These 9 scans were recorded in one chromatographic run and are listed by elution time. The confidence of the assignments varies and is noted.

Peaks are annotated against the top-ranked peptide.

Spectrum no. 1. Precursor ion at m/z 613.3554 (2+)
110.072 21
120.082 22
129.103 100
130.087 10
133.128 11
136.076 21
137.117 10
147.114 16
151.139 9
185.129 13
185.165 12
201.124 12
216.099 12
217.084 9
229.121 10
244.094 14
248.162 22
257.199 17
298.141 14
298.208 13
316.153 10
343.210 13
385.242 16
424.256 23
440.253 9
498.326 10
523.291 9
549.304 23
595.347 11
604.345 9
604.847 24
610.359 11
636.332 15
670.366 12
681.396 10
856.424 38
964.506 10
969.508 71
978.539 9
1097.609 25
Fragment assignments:
* 120.082 = F immonium
* 129.103 = y1-18
* 130.087 = y1-17
* 147.114 = y1
* 248.162 = y2
* 257.199 = b2
* 343.210 = b6-18(2+)
* 523.291 = y4
* 549.304 = y9(2+)
* 604.345 = precursor-18(2+)
* 604.847 = precursor-17(2+)
* 670.366 = y5
* 856.424 = y7
* 969.508 = y8
* 978.539 = b8
* 1097.609 = y9
Suggested sequence: KKLGEFFQTK 99%
Bonds covered: 7 of 9 | Residues whose order the peaks leave open: G4-E5, F7-Q8

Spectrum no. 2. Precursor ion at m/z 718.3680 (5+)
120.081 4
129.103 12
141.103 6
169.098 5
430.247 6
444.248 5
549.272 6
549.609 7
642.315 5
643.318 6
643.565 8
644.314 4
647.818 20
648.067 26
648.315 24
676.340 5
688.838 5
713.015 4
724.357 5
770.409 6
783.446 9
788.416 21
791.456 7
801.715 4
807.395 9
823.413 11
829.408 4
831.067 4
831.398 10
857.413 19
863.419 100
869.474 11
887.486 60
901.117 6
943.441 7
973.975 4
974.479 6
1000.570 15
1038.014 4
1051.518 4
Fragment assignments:
* 129.103 = y1-18
* 141.103 = int. PA-28
* 169.098 = int. PA
* 444.248 = b9(2+)
* 549.272 = y15(3+)
* 549.609 = y15(3+)+i
* 642.315 = int. PASEEK
* 644.314 = y11-18(2+)
* 688.838 = y12(2+)
* 724.357 = y13(2+)
* 770.409 = b8-18
* 788.416 = b8
* 807.395 = y22(3+)
* 823.413 = y15(2+)
* 831.067 = y23(3+)
* 831.398 = y23(3+)+i
* 863.419 = y24(3+)
* 869.474 = b9-18
* 887.486 = b9
* 901.117 = y25(3+)
* 973.975 = y18(2+)
* 974.479 = y18(2+)+i
* 1000.570 = b10
* 1038.014 = y19(2+)
Suggested sequence: SKVTVDTGVIPASEEKAETPTAAEDDNEGDKKKK 90%
Bonds covered: 10 of 33 | Residues whose order the peaks leave open: S1-G8, S13-E15, A17-T19, P20-T21, A23-K34

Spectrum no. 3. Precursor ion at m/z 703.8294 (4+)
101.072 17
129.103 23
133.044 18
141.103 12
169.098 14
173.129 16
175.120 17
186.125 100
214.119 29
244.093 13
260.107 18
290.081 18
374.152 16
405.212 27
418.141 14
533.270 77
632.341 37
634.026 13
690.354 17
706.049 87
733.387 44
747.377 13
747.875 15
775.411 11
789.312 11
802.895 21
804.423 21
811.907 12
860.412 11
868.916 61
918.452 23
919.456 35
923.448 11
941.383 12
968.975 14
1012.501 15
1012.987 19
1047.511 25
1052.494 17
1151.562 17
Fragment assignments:
* 101.072 = Q immonium
* 133.044 = C(cam) immonium
* 175.120 = y1
* 186.125 = a2
* 214.119 = b2
* 244.093 = int. DQ
* 260.107 = int. VC(+57.02)
* 290.081 = int. C(+57.02)E
* 374.152 = b3
* 405.212 = y3
* 418.141 = int. C(+57.02)EQ
* 533.270 = y4
* 632.341 = y5
* 690.354 = y12(2+)
* 733.387 = y6
* 747.377 = y13(2+)
* 747.875 = y13(2+)+i
* 789.312 = b7
* 802.895 = y14-17(2+)
* 804.423 = y7
* 860.412 = y15-17(2+)
* 868.916 = y15(2+)
* 918.452 = y16(2+)
* 919.456 = y8
* 968.975 = y17(2+)
* 1012.501 = y18(2+)
* 1047.511 = y9
Suggested sequence: NVC(+57.02)EQGTSTVDQNFGKQDATVQTER 99%
Bonds covered: 16 of 24 | Residues whose order the peaks leave open: N1-V2, E4-T7, D11-Q12, F14-K16, T23-E24

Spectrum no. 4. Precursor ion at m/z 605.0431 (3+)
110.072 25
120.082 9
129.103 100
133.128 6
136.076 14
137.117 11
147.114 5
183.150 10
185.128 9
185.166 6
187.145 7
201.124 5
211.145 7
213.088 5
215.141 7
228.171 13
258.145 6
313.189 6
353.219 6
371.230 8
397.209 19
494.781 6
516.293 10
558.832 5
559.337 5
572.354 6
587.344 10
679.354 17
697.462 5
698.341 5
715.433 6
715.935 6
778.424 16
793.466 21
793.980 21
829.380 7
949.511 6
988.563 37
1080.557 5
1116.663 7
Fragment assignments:
* 136.076 = Y immonium
* 211.145 = b2-17
* 228.171 = b2
* 258.145 = int. GVT
* 371.230 = int. GVTI
* 494.781 = y9(2+)
* 516.293 = y5
* 558.832 = y10(2+)
* 559.337 = y10(2+)+i
* 679.354 = y6
* 697.462 = b7
* 715.433 = y13(2+)
* 715.935 = y13(2+)+i
* 778.424 = y7
* 988.563 = y9
* 1116.663 = y10
Suggested sequence: VKGVTIVKPIVYGNVAR 90%
Bonds covered: 7 of 16 | Residues whose order the peaks leave open: V1-K2, G3-V4, T5-V7, P9-I10, G13-R17

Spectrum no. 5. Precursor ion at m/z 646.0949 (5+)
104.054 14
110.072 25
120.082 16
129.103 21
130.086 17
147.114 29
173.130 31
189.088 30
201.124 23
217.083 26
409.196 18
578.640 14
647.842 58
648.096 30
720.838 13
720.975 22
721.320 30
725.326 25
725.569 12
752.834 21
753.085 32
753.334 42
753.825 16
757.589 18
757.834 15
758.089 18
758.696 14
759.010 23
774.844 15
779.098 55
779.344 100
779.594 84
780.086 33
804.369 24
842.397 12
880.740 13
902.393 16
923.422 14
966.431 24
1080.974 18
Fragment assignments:
* 104.054 = M immonium
* 110.072 = H immonium
* 120.082 = F immonium
* 129.103 = y1-18
* 130.086 = y1-17
* 147.114 = y1
* 173.130 = a2
* 201.124 = b2
* 409.196 = y3
* 720.838 = b13-18(2+)
* 804.369 = y21(3+)
* 923.422 = y24(3+)
* 966.431 = y25(3+)
* 1080.974 = y19(2+)
Suggested sequence: ISEEEDLHLGTSFSAETNRRDEDADMMK 90%
Bonds covered: 7 of 27 | Residues whose order the peaks leave open: I1-S2, E5-L7, H8-L9, G10-D25

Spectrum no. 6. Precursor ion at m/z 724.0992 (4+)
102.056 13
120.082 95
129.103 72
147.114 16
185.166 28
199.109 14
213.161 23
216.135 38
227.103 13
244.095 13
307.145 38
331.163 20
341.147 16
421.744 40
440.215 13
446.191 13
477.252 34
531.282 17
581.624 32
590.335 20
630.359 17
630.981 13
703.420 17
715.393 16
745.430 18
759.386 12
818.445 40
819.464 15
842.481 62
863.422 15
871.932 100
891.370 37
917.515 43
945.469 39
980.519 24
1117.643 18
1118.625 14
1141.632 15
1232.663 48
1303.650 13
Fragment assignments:
* 102.056 = E immonium
* 120.082 = F immonium
* 129.103 = y1-18
* 147.114 = y1
* 341.147 = int. PEN
* 440.215 = int. PENV
* 581.624 = y14(3+)
* 863.422 = y14-17(2+)
* 871.932 = y14(2+)
* 891.370 = b7
* 945.469 = y15(2+)
* 1303.650 = y10
Suggested sequence: IC(+57.02)TIC(+57.02)NELFPENVYSVHFEKEHK 60%

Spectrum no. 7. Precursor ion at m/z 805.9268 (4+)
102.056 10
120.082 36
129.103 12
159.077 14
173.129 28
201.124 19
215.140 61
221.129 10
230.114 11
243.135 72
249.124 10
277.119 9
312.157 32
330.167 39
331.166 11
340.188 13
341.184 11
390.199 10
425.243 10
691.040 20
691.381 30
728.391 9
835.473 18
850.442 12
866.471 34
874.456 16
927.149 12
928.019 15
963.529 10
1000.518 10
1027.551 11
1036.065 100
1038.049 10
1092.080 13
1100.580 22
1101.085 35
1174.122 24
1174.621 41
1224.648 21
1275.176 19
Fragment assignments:
* 102.056 = E immonium
* 120.082 = F immonium
* 129.103 = y1-18
* 159.077 = int. SA
* 173.129 = int. SL-28
* 201.124 = int. SL
* 215.140 = a2
* 221.129 = int. TF-28
* 230.114 = int. SAA
* 243.135 = b2
* 249.124 = int. TF
* 277.119 = int. FE
* 312.157 = b3-18
* 330.167 = b3
* 340.188 = int. EPL
* 390.199 = y3
* 425.243 = b4-18
* 691.040 = y18(3+)
* 691.381 = y18(3+)+i
* 835.473 = y7
* 850.442 = y22(3+)
* 866.471 = y15(2+)
* 874.456 = b9
* 963.529 = y8
* 1027.551 = y18-17(2+)
* 1036.065 = y18(2+)
* 1092.080 = y19-17(2+)
* 1100.580 = y19(2+)
* 1101.085 = y19(2+)+i
* 1174.122 = y20(2+)
* 1174.621 = y10-17
* 1224.648 = y21(2+)
* 1275.176 = y22(2+)
Suggested sequence: LESLSAATTFEPLEPVKDTDIQGFLKNEK 90%
Bonds covered: 11 of 28 | Residues whose order the peaks leave open: L1-E2, L4-A7, P12-E14, P15-I21, G23-K26, N27-K29

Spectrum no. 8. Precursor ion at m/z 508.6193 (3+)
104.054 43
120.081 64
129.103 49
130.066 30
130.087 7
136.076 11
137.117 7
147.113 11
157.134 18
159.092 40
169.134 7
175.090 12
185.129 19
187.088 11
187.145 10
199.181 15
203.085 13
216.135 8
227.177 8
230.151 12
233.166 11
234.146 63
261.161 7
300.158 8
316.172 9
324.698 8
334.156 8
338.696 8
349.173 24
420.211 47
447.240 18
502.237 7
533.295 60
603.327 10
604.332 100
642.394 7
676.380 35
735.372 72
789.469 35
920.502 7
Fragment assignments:
* 104.054 = M immonium
* 120.081 = F immonium
* 129.103 = y1-18
* 130.087 = y1-17
* 147.113 = y1
* 157.134 = int. AL-28
* 159.092 = W immonium
* 175.090 = y3(2+)
* 185.129 = int. AL
* 203.085 = int. MA
* 216.135 = y2-18
* 230.151 = b2
* 233.166 = int. LF-28
* 234.146 = y2
* 261.161 = int. LF
* 300.158 = int. LAD
* 316.172 = int. LMA
* 334.156 = int. FW
* 338.696 = b5(2+)
* 349.173 = y3
* 420.211 = y4
* 447.240 = int. LFW
* 533.295 = y5
* 604.332 = y6
* 676.380 = b5
* 735.372 = y7
* 789.469 = b6
* 920.502 = b7
Suggested sequence: TKLFWLMALADSK 99%
Bonds covered: 9 of 12 | Residues whose order the peaks leave open: T1-K2, L3-W5

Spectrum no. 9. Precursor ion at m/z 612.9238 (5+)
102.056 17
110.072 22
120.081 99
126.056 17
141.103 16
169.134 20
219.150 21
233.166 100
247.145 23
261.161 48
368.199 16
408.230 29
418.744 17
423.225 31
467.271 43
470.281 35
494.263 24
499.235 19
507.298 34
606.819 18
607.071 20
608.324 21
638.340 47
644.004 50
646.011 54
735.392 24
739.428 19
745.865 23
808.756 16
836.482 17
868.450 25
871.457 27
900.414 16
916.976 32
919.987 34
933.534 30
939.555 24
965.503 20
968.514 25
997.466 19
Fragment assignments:
* 102.056 = E immonium
* 110.072 = H immonium
* 120.081 = F immonium
* 219.150 = int. FV-28
* 233.166 = a2
* 247.145 = int. FV
* 261.161 = b2
* 408.230 = b3
* 418.744 = y7(2+)
* 423.225 = int. PPVE
* 467.271 = y8(2+)
* 494.263 = int. PPVEA
* 507.298 = b4
* 638.340 = b5
* 644.004 = y17(3+)
* 735.392 = b6
* 739.428 = y6
* 836.482 = y7
* 868.450 = y15(2+)
* 871.457 = b16-18(2+)
* 916.976 = y16(2+)
* 933.534 = y8
* 965.503 = y17(2+)
Suggested sequence: FIFVMPPVEAPPPSLHAC(+57.02)HPPPWLAPR 90%
Bonds covered: 11 of 26 | Residues whose order the peaks leave open: F1-I2, P7-A10, P13-H19, P22-R27

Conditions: The sample was taken from Homo sapiens. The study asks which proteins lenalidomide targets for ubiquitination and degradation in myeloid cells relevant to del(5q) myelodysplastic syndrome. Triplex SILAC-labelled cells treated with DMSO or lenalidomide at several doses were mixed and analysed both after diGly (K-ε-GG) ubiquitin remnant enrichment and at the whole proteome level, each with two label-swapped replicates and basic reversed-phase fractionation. Sample details: extract: whole proteome; method: triplex SILAC (light/medium/heavy), basic reversed-phase fractionation, Q Exactive; silac mix: light DMSO, medium lenalidomide 1 uM, heavy lenalidomide 10 uM; fraction: 14. Protein cleavage by trypsin. Note that fragmentation was by HCD.